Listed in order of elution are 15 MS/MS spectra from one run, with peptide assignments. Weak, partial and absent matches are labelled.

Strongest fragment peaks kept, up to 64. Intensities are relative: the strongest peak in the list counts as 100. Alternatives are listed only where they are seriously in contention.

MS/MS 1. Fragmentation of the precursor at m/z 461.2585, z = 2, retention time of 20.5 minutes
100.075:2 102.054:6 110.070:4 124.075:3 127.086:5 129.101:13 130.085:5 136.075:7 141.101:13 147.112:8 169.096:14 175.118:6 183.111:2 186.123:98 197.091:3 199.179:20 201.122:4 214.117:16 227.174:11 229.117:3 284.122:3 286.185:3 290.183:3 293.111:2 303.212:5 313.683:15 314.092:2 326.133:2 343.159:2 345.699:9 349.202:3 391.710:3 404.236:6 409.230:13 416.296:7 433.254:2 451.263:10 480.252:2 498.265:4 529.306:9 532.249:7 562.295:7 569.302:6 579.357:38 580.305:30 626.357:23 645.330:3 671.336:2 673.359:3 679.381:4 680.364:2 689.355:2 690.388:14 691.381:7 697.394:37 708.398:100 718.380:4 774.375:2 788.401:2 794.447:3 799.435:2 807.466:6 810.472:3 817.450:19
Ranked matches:
1) NVEYLRK (firm, 99%)
Protein match: Probable malate:quinone oxidoreductase (mqo, A5FGX2) | Location: 127-133 | Order not fixed by the main ion series: none
Peaks accounted for: 147.112 (y1 +K) | 303.212 (y2 +R) | 416.296 (y3 +L) | 579.357 (y4 +Y) | 290.183 (y4++) | 708.398 (y5 +E) | 807.466 (y6 +V) | 404.236 (y6++) | 214.117 (b2 +NV) | 343.159 (b3 +E) | 129.101 (y1-H2O) | 130.085 (y1-NH3) | 286.185 (y2-NH3) | 690.388 (y5-H2O) | 345.699 (y5-H2O++) | 197.091 (b2-NH3) | 326.133 (b3-NH3) | 186.123 (a2) | 201.122 (int(VE-CO)) | 229.117 (int(VE)) | 293.111 (int(EY)) | 433.254 (int(YLR)) | 562.295 (int(EYLR)) | 102.054 (immonium E) | 136.075 (immonium Y)

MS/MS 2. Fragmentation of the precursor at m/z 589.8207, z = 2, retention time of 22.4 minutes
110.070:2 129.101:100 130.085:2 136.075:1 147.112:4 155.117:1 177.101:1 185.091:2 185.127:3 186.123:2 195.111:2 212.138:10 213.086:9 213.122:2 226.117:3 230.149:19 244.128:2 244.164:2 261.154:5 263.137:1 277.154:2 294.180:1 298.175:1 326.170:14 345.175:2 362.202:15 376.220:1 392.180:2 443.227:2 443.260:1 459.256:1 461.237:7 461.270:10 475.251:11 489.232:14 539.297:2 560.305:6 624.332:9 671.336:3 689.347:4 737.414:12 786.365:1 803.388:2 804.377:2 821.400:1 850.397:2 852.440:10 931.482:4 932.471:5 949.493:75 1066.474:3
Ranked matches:
1) TKPDLYVTNK (firm, 99%)
Protein match: Hypothetical lipoprotein (Fjoh_3915, A5FCZ6) | Location: 49-58 | Order not fixed by the main ion series: none
Peaks accounted for: 147.112 (y1 +K) | 261.154 (y2 +N) | 362.202 (y3 +T) | 461.270 (y4 +V) | 624.332 (y5 +Y) | 737.414 (y6 +L) | 852.440 (y7 +D) | 949.493 (y8 +P) | 475.251 (y8++) | 539.297 (y9++ +K) | 230.149 (b2 +TK) | 129.101 (y1-H2O) | 130.085 (y1-NH3) | 244.128 (y2-NH3) | 345.175 (y3-NH3) | 443.260 (y4-H2O) | 931.482 (y8-H2O) | 932.471 (y8-NH3) | 212.138 (b2-H2O) | 213.122 (b2-NH3) | 185.091 (int(PD-CO)) | 213.086 (int(PD)) | 263.137 (int(YV)) | 277.154 (int(LY)) | 326.170 (int(PDL)) | 376.220 (int(LYV)) | 392.180 (int(DLY)) | 489.232 (int(PDLY)) | 689.347 (int(PDLYVT)) | 136.075 (immonium Y)

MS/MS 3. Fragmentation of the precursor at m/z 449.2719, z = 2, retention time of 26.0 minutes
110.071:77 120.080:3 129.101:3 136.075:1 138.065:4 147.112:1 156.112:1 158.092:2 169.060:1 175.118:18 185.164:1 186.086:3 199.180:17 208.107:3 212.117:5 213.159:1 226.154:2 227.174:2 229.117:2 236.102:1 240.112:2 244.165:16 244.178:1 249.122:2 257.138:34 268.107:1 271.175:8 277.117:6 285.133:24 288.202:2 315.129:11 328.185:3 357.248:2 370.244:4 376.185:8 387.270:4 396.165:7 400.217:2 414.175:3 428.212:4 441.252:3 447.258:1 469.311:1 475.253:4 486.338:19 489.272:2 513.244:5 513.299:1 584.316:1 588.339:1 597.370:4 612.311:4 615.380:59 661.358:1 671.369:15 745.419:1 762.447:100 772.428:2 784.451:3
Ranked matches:
1) IIGQEIPK (good, 90%)
Protein match: Phenylalanine--tRNA ligase beta subunit (pheT, A5FFM8) | Location: 428-435 | Order not fixed by the main ion series: G3-E5
Peaks accounted for: 147.112 (y1 +K) | 244.165 (y2 +P) | 357.248 (y3 +I) | 671.369 (y6 +GQE) | 784.451 (y7 +I) | 227.174 (b2 +II) | 129.101 (y1-H2O) | 226.154 (y2-H2O) | 199.180 (a2)
Probable co-eluting peptide: HFEVVIR (2+, m/z 450.26): 175.118 (y1) | 285.133 (b2) | 288.202 (y2) | 387.270 (y3) | 414.175 (b3) | 486.338 (y4) | 513.244 (b4) | 612.311 (b5) | 615.380 (y5) | 762.447 (y6)

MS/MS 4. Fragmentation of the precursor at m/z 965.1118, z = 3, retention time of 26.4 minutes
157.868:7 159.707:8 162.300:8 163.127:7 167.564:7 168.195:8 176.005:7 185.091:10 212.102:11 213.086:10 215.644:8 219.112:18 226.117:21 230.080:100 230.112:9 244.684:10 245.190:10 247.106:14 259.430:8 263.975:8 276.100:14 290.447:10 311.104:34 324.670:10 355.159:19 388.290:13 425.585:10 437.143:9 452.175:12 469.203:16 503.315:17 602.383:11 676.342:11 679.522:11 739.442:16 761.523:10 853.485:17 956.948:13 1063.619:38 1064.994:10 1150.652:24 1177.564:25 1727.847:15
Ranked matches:
1) YM(ox)QTPQENASGYDQNSPINHVDKLK (good, 90%)
Protein match: Peptidase family S9B, dipeptidylpeptidase IV domain protein (Fjoh_1419, A5FK22) | Location: 633-657 | Order not fixed by the main ion series: Y1-M2, Q3-T4, P5-S10, G11-N15, P17-I18, K23-K25
Peaks accounted for: 388.290 (y3 +KLK) | 503.315 (y4 +D) | 602.383 (y5 +V) | 739.442 (y6 +H) | 853.485 (y7 +N) | 1063.619 (y9 +PI) | 1150.652 (y10 +S) | 1727.847 (y15) | 1177.564 (y21++) | 311.104 (b2 +YM(ox)) | 247.106 (b2-CH4SO) | 355.159 (int(PQE)) | 469.203 (int(PQEN)) | 676.342 (int(PINHVD))

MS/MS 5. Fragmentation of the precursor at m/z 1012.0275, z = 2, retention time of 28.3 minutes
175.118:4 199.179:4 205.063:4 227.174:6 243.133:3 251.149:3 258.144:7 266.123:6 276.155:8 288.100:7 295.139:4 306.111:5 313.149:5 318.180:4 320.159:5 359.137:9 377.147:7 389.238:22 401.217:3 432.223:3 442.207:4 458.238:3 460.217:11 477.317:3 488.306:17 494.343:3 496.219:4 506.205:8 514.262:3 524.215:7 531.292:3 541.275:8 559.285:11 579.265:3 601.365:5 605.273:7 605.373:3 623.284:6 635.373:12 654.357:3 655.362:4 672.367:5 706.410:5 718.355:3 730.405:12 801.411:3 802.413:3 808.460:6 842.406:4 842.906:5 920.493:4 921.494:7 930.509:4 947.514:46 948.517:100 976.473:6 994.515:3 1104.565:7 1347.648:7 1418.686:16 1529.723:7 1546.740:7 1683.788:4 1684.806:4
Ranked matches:
1) ILIHQANEKMDEAIIER (firm, 99%)
Protein match: Beta-ketoacyl-acyl-carrier-protein synthase I (Fjoh_0446, A5FMT1) | Location: 266-282 | Order not fixed by the main ion series: N7-E8, M10-D11, A13-E16
Peaks accounted for: 175.118 (y1 +R) | 601.365 (y5) | 730.405 (y6 +E) | 976.473 (y8 +MD) | 1104.565 (y9 +K) | 1347.648 (y11 +NE) | 1418.686 (y12 +A) | 1546.740 (y13 +Q) | 1683.788 (y14 +H) | 842.406 (y14++) | 227.174 (b2 +IL) | 477.317 (b4 +IH) | 605.373 (b5 +Q) | 1529.723 (y13-NH3) | 199.179 (a2) | 842.906 (y14++ isotope)

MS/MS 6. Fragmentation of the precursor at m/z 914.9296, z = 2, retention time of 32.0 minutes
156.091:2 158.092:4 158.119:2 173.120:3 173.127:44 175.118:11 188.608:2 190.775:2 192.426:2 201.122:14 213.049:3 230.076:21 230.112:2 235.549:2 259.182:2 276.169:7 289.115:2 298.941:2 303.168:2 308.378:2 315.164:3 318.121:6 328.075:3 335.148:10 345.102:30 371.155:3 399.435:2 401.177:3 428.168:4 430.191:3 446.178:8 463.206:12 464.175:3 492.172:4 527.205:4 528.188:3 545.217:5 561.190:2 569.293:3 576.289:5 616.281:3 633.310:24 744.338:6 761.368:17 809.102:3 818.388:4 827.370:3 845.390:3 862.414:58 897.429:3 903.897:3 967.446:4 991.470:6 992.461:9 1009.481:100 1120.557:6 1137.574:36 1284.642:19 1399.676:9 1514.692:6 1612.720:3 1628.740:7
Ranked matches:
1) SINDDFKFTQGIQC(cam)R (firm, 99%)
Protein match: T9SS C-terminal target domain-containing protein (Fjoh_3194, A5FF07) | Location: 237-251 | Order not fixed by the main ion series: S1-I2
Peaks accounted for: 175.118 (y1 +R) | 335.148 (y2 +C(cam)) | 463.206 (y3 +Q) | 576.289 (y4 +I) | 633.310 (y5 +G) | 761.368 (y6 +Q) | 862.414 (y7 +T) | 1009.481 (y8 +F) | 1137.574 (y9 +K) | 569.293 (y9++) | 1284.642 (y10 +F) | 1399.676 (y11 +D) | 1514.692 (y12 +D) | 1628.740 (y13 +N) | 201.122 (b2 +SI) | 315.164 (b3 +N) | 430.191 (b4 +D) | 545.217 (b5 +D) | 967.446 (b8 +FKF) | 158.092 (y1-NH3) | 318.121 (y2-NH3) | 446.178 (y3-NH3) | 616.281 (y5-NH3) | 744.338 (y6-NH3) | 845.390 (y7-NH3) | 991.470 (y8-H2O) | 992.461 (y8-NH3) | 1120.557 (y9-NH3) | 527.205 (b5-H2O) | 528.188 (b5-NH3) | 173.127 (a2) | 230.076 (int(ND)) | 230.112 (int(TQ)) | 276.169 (int(FK)) | 345.102 (int(NDD)) | 492.172 (int(NDDF))

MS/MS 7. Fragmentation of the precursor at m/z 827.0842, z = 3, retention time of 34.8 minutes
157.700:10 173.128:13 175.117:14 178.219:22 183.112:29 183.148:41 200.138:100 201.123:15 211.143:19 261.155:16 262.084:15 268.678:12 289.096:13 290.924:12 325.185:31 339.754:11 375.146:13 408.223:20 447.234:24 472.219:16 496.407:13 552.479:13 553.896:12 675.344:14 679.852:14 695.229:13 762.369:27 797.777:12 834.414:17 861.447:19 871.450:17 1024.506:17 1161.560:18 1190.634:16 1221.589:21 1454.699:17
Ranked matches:
1) NIPLNM(ox)LGGVGVHHYSVIDWNK (good, 90%)
Protein match: non-reducing end alpha-L-arabinofuranosidase (Fjoh_1118, A5FKX4) | Location: 249-270 | Order not fixed by the main ion series: N1-P3, L4-L7, G8-V10, G11-H13, S16-V17, I18-D19, N21-K22
Peaks accounted for: 261.155 (y2 +NK) | 447.234 (y3 +W) | 675.344 (y5 +ID) | 861.447 (y7 +SV) | 1024.506 (y8 +Y) | 1161.560 (y9 +H) | 1454.699 (y12 +GVH) | 834.414 (y15++ +GGV) | 325.185 (b3 +NIP) | 200.138 (a2) | 472.219 (int(PLNM(ox)))

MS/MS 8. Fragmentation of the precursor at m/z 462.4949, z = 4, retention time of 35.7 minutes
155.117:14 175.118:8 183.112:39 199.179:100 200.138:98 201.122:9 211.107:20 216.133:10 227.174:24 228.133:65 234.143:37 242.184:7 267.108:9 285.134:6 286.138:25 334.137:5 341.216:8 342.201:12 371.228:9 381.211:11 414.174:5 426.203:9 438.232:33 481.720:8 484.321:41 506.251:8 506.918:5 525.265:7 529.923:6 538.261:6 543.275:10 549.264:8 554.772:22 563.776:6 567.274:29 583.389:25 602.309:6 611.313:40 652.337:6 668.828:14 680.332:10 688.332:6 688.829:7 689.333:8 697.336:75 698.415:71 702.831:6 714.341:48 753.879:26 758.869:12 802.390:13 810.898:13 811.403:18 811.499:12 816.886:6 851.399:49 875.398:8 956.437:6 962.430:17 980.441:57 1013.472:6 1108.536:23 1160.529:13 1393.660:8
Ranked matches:
1) ILNLGDLKEHFEGFSK (firm, 99%)
Protein match: Methionine--tRNA ligase (metG, A5FLM7) | Location: 512-527 | Order not fixed by the main ion series: S15-K16
Peaks accounted for: 234.143 (y2 +SK) | 381.211 (y3 +F) | 438.232 (y4 +G) | 567.274 (y5 +E) | 714.341 (y6 +F) | 851.399 (y7 +H) | 426.203 (y7++) | 980.441 (y8 +E) | 1108.536 (y9 +K) | 554.772 (y9++) | 611.313 (y10++ +L) | 668.828 (y11++ +D) | 1393.660 (y12 +G) | 697.336 (y12++) | 753.879 (y13++ +L) | 810.898 (y14++ +N) | 227.174 (b2 +IL) | 341.216 (b3 +N) | 216.133 (y2-H2O) | 211.107 (y4-NH3++) | 549.264 (y5-H2O) | 962.430 (y8-H2O) | 481.720 (y8-H2O++) | 602.309 (y10-H2O++) | 688.332 (y12-H2O++) | 688.829 (y12-NH3++) | 802.390 (y14-NH3++) | 199.179 (a2) | 200.138 (int(LN-CO)) | 228.133 (int(LN)) | 242.184 (int(LK)) | 267.108 (int(EH)) | 285.134 (int(HF)) | 286.138 (int(LGD)) | 334.137 (int(FEG)) | 371.228 (int(LKE)) | 414.174 (int(EHF)) | 689.333 (y12-NH3++ isotope) | 811.403 (y14++ isotope)
Probable co-eluting peptide: LLDVPVIR (2+, m/z 462.79): 175.118 (y1) | 342.201 (b3) | 484.321 (y4) | 583.389 (y5) | 698.415 (y6) | 811.499 (y7)

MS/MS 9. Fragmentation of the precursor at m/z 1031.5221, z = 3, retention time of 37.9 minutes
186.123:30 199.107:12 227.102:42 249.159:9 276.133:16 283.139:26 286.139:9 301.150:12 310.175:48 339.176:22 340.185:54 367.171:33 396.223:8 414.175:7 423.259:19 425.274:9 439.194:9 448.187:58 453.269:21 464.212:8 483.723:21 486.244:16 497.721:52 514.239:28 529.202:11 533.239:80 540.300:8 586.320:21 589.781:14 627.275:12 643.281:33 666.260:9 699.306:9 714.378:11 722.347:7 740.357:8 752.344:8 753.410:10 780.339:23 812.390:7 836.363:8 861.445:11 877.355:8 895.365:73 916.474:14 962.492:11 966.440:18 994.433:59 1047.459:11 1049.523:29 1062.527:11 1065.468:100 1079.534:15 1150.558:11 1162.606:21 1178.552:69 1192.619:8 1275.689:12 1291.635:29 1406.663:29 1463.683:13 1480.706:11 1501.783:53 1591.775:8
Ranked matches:
1) ASAHFEHDVALIDGKPELLSTFQYIYK (firm, 99%)
Protein match: Methionine aminopeptidase (map, A5FJ24) | Location: 227-253 | Order not fixed by the main ion series: A1-H4, P16-E17, Y26-K27
Peaks accounted for: 310.175 (y2 +YK) | 423.259 (y3 +I) | 586.320 (y4 +Y) | 714.378 (y5 +Q) | 861.445 (y6 +F) | 962.492 (y7 +T) | 1049.523 (y8 +S) | 1162.606 (y9 +L) | 1275.689 (y10 +L) | 1501.783 (y12 +PE) | 367.171 (b4) | 514.239 (b5 +F) | 643.281 (b6 +E) | 780.339 (b7 +H) | 895.365 (b8 +D) | 448.187 (b8++) | 994.433 (b9 +V) | 497.721 (b9++) | 1065.468 (b10 +A) | 533.239 (b10++) | 1178.552 (b11 +L) | 589.781 (b11++) | 1291.635 (b12 +I) | 1406.663 (b13 +D) | 1463.683 (b14 +G) | 1591.775 (b15 +K) | 877.355 (b8-H2O) | 1047.459 (b10-H2O) | 339.176 (a4) | 486.244 (a5) | 752.344 (a7) | 966.440 (a9) | 1150.558 (a11) | 186.123 (int(GK)) | 199.107 (int(PE-CO)) | 227.102 (int(PE)) | 276.133 (int(FQ)) | 286.139 (int(DVA)) | 301.150 (int(DGK)) | 340.185 (int(PEL)) | 414.175 (int(HFE)) | 439.194 (int(FQY)) | 453.269 (int(PELL)) | 464.212 (int(STFQ)) | 529.202 (int(FEHD)) | 540.300 (int(PELLS))

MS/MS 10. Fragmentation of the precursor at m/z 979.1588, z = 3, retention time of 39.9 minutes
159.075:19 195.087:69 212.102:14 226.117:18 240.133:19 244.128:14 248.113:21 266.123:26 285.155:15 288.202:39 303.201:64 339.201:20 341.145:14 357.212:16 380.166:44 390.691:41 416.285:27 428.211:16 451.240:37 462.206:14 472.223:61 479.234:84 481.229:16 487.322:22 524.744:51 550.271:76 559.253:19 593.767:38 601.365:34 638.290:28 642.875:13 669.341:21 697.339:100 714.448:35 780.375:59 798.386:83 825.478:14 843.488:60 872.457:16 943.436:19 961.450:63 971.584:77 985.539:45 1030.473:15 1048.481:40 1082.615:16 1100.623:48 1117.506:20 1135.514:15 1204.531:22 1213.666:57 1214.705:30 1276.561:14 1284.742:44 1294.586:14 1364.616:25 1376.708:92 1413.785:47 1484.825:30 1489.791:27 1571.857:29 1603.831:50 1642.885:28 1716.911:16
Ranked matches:
1) HGANVAFTYSSSAASAEALEKELNALGVK (firm, 99%)
Protein match: 3-oxoacyl-[acyl-carrier-protein] reductase (Fjoh_2889, A5FFW2) | Location: 29-57 | Order not fixed by the main ion series: H1-G2, S12-A13, A18-L19, G27-K29
Peaks accounted for: 303.201 (y3 +GVK) | 416.285 (y4 +L) | 487.322 (y5 +A) | 601.365 (y6 +N) | 714.448 (y7 +L) | 843.488 (y8 +E) | 971.584 (y9 +K) | 1100.623 (y10 +E) | 1284.742 (y12 +AL) | 642.875 (y12++) | 1413.785 (y13 +E) | 1484.825 (y14 +A) | 1571.857 (y15 +S) | 1642.885 (y16 +A) | 195.087 (b2 +HG) | 266.123 (b3 +A) | 380.166 (b4 +N) | 479.234 (b5 +V) | 550.271 (b6 +A) | 697.339 (b7 +F) | 798.386 (b8 +T) | 961.450 (b9 +Y) | 481.229 (b9++) | 1048.481 (b10 +S) | 524.744 (b10++) | 1135.514 (b11 +S) | 1364.616 (b14 +SAA) | 825.478 (y8-H2O) | 1082.615 (y10-H2O) | 248.113 (b3-H2O) | 462.206 (b5-NH3) | 780.375 (b8-H2O) | 390.691 (b8-H2O++) | 943.436 (b9-H2O) | 472.223 (b9-H2O++) | 1030.473 (b10-H2O) | 1117.506 (b11-H2O) | 559.253 (b11-H2O++) | 1204.531 (b12-H2O) | 1276.561 (b13-NH3) | 638.290 (b13-H2O++) | 451.240 (a5) | 669.341 (a7) | 159.075 (int(SA)) | 285.155 (int(ANV)) | 428.211 (int(ELNA))

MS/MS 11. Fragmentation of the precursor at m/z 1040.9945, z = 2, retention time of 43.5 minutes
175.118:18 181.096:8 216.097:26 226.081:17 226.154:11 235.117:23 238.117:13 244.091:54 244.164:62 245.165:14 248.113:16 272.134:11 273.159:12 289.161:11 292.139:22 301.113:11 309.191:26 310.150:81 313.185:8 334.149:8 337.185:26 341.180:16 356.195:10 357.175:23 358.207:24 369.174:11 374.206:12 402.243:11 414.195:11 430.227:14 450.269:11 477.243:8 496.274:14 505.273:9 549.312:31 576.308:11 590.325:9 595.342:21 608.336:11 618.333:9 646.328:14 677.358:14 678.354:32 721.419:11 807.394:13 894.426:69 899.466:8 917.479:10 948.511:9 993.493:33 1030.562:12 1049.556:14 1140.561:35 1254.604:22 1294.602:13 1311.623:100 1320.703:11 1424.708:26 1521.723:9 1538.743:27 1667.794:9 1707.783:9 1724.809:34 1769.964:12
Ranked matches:
1) NEIGENLGNFVSEEFLNR (firm, 99%)
Protein match: DUF445 domain-containing protein (Fjoh_1763, A5FJ25) | Location: 85-102 | Order not fixed by the main ion series: N1-E2
Peaks accounted for: 175.118 (y1 +R) | 289.161 (y2 +N) | 402.243 (y3 +L) | 549.312 (y4 +F) | 678.354 (y5 +E) | 807.394 (y6 +E) | 894.426 (y7 +S) | 993.493 (y8 +V) | 1140.561 (y9 +F) | 1254.604 (y10 +N) | 1311.623 (y11 +G) | 1424.708 (y12 +L) | 1538.743 (y13 +N) | 1667.794 (y14 +E) | 1724.809 (y15 +G) | 244.091 (b2 +NE) | 357.175 (b3 +I) | 414.195 (b4 +G) | 272.134 (y2-NH3) | 1294.602 (y11-NH3) | 1521.723 (y13-NH3) | 1707.783 (y15-NH3) | 226.081 (b2-H2O) | 216.097 (a2) | 301.113 (int(GEN))

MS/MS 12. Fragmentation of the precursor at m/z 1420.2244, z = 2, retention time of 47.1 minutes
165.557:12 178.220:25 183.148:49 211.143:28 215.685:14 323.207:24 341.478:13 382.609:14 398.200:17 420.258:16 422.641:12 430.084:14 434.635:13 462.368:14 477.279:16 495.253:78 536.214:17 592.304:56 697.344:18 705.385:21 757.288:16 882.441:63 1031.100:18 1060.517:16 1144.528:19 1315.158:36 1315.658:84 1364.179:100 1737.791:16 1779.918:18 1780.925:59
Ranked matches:
1) IPPPKGDPEEPLQALIFDSVYNPFR (tentative, 60%)
Peaks accounted for: 882.441 (y7) | 1144.528 (y9 +FD) | 1779.918 (y15) | 1315.158 (y23++) | 211.143 (b2 +IP) | 705.385 (b7) | 1060.517 (b10 +PEE) | 183.148 (a2) | 398.200 (int(PKGD)) | 420.258 (int(PPPK)) | 477.279 (int(PPPKG)) | 495.253 (int(PPKGD)) | 592.304 (int(PPPKGD)) | 1315.658 (y23++ isotope)

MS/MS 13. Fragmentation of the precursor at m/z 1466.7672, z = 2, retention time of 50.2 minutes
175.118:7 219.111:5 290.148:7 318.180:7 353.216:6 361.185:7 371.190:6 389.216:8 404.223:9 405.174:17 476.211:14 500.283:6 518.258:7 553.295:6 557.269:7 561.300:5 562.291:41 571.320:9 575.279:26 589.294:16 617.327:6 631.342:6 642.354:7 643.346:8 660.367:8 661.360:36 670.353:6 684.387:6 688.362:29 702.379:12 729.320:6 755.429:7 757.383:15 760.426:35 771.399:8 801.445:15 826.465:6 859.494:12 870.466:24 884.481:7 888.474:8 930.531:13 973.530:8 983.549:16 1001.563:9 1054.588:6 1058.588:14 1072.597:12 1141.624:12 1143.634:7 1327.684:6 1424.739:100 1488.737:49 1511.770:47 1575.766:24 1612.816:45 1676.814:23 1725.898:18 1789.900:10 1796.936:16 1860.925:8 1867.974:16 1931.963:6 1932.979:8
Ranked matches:
1) VAFAADILSLAALTSPGEM(ox)GAAVVVGTTQR (firm, 99%)
Protein match: Glycine dehydrogenase (decarboxylating) (gcvP, A5FMT0) | Location: 239-268 | Order not fixed by the main ion series: V1-F3, A5-D6, P16-M19, G26-T27, T28-Q29
Peaks accounted for: 175.118 (y1 +R) | 404.223 (y3 +TQ) | 562.291 (y5 +GT) | 661.360 (y6 +V) | 760.426 (y7 +V) | 859.494 (y8 +V) | 930.531 (y9 +A) | 1058.588 (y11 +GA) | 1488.737 (y15) | 1575.766 (y16 +S) | 1676.814 (y17 +T) | 1789.900 (y18 +L) | 1860.925 (y19 +A) | 318.180 (b3 +VAF) | 389.216 (b4 +A) | 575.279 (b6 +AD) | 688.362 (b7 +I) | 801.445 (b8 +L) | 888.474 (b9 +S) | 1001.563 (b10 +L) | 1072.597 (b11 +A) | 1143.634 (b12 +A) | 1931.963 (b20) | 643.346 (y6-H2O) | 1141.624 (y12-CH4SO) | 1327.684 (y14-CH4SO) | 1424.739 (y15-CH4SO) | 1511.770 (y16-CH4SO) | 1612.816 (y17-CH4SO) | 1725.898 (y18-CH4SO) | 1796.936 (y19-CH4SO) | 1867.974 (y20-CH4SO) | 557.269 (b6-H2O) | 670.353 (b7-H2O) | 870.466 (b9-H2O) | 983.549 (b10-H2O) | 1054.588 (b11-H2O) | 660.367 (a7) | 219.111 (int(AF)) | 290.148 (int(AFA)) | 361.185 (int(AFAA)) | 371.190 (int(AADI)) | 405.174 (int(FAAD)) | 1932.979 (b20 isotope)

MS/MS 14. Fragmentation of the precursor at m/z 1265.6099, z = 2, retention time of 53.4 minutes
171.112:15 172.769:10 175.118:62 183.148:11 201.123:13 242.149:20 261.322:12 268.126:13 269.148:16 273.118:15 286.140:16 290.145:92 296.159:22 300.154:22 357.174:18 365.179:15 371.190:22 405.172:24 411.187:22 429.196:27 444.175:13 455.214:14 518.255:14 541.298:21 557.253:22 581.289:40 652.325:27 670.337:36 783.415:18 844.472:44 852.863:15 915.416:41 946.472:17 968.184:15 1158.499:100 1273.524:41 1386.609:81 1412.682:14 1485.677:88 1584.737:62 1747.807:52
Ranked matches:
1) EALDLGALYVVIDNESYFIDDR (firm, 99%)
Protein match: UDP-N-acetylmuramoyl-tripeptide--D-alanyl-D-alanine ligase (murF, A5FJN0) | Location: 45-66 | Order not fixed by the main ion series: E1-D4, L5-A7, N14-E15, S16-F18
Peaks accounted for: 175.118 (y1 +R) | 290.145 (y2 +D) | 405.172 (y3 +D) | 518.255 (y4 +I) | 915.416 (y7 +SYF) | 1158.499 (y9 +NE) | 1273.524 (y10 +D) | 1386.609 (y11 +I) | 1485.677 (y12 +V) | 1584.737 (y13 +V) | 1747.807 (y14 +Y) | 429.196 (b4) | 670.337 (b7 +LGA) | 783.415 (b8 +L) | 273.118 (y2-NH3) | 296.159 (b3-H2O) | 411.187 (b4-H2O) | 581.289 (b6-H2O) | 652.325 (b7-H2O) | 171.112 (int(LG)) | 242.149 (int(LGA)) | 286.140 (int(DLG)) | 300.154 (int(ALD)) | 357.174 (int(DLGA))

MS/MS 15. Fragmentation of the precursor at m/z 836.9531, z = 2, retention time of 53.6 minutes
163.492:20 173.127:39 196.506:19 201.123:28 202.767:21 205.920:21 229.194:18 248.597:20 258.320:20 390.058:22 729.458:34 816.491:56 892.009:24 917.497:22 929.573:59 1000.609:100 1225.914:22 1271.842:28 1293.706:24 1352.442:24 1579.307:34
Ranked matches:
1) SLEDDIALSLSALGIR (good, 90%)
Protein match: Cell divisionFtsK/SpoIIIE (Fjoh_2112, A5FI23) | Location: 396-411 | Order not fixed by the main ion series: S1-L2, E3-I6, L10-R16
Peaks accounted for: 729.458 (y7) | 816.491 (y8 +S) | 929.573 (y9 +L) | 1000.609 (y10 +A) | 201.123 (b2 +SL) | 173.127 (a2)

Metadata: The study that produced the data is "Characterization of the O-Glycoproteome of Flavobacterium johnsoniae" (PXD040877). The sample was obtained from Flavobacterium johnsoniae UW101. Experimental condition: strain: UW101; material: soluble fraction; extract: SDS-PAGE gel bands, trypsin digest. The digestion used trypsin. Which instrument? Orbitrap Fusion Lumos.